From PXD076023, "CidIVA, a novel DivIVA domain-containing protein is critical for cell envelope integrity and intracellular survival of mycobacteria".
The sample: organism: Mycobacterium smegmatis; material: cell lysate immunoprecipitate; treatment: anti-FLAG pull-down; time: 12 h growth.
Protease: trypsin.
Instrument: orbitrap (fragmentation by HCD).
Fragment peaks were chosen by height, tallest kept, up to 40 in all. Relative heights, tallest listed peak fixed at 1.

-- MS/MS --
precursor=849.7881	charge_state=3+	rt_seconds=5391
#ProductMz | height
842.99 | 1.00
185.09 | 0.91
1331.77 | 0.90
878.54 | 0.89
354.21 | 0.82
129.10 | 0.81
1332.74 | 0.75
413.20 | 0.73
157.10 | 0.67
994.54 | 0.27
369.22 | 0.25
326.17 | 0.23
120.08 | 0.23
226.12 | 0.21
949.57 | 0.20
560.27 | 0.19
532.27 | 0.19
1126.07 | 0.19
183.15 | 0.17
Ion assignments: 369.22 is y3 +PPR, 878.54 is y8, 949.57 is y9 +A, 1331.77 is y13, 842.99 is y17(2+), 994.54 is y20(2+) +TSD, 185.09 is b2 +SP, 413.20 is b4 +LD, 560.27 is b5 +F, 157.10 is a2, 532.27 is a5, 226.12 is PGA internal, 326.17 is PLD internal, 354.21 is PGAK internal, 120.08 is immonium F
Sequences that fit:
- SPLDFTSDPGAKPDGIAPVVLTPPR (90%)
PTMs: none | Calculated monoisotopic mass: 2546.3381 Da | Mass error: +1.7 ppm | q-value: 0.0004 | Residues whose order the peaks leave open: S1-P2, L3-D4, T6-D8, P9-K12, P13-I16, P18-T22, P23-R25